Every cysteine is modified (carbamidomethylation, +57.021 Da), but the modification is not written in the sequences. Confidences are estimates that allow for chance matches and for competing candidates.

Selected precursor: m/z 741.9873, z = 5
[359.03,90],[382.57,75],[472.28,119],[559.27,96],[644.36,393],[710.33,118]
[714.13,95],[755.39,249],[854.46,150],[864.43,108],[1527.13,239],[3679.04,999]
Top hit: KTEEAPVVVEEEKKPEAEEEKPAVEASVTAPVEK
How sure: low, 60%
Precursor neutral mass: 3704.900 Da
Peak annotations:
- y4, 472.28
- y6, 644.36
- b5, 559.27
- b8, 854.46

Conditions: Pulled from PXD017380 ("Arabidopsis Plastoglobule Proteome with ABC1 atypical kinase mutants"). Sample: Arabidopsis thaliana. Sample conditions: strain: Col-0; time: 2.5 weeks growth; medium: soil, 16 hour photoperiod. The proteins underwent trypsin digestion. Mass spectrometer used: Q Exactive.